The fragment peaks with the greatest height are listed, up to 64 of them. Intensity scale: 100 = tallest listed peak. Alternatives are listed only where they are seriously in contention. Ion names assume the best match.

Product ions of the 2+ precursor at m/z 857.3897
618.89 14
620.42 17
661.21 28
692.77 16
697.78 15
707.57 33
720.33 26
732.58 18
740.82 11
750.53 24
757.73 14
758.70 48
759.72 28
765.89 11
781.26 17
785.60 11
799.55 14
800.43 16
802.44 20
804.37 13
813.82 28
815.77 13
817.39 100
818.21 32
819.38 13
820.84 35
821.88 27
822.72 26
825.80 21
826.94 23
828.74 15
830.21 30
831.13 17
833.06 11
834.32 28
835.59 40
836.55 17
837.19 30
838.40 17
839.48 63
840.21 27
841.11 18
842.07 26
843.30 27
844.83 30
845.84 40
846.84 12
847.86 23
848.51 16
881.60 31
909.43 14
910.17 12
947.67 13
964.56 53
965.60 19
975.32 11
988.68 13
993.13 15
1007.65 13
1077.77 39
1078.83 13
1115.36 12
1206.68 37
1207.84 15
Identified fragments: y5 at 620.42; y6 at 707.57; b7-H2O at 732.58; b7 at 750.53; y7 at 835.59; y7 M+1 at 836.55; precursor-H2O++ at 848.51; y8 at 964.56; y8 M+1 at 965.60; b9 at 1007.65; y9 at 1077.77; y9 M+1 at 1078.83; y10 at 1206.68; y10 M+1 at 1207.84
Putative peptide: SFSSVEIEQSDGSWR, probability 99%
Formula: C73H108N20O28 | Theoretical neutral mass: 1712.7642 Da | Cleavages seen: 6 of 14 | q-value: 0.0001 | Neutral mass: 1712.765 Da

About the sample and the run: Species: Selaginella moellendorffii. Proteins were proteolysed with trypsin. The mass spectrometer was Orbitrap Fusion Lumos. Fragment m/z values are accurate only to about 0.5.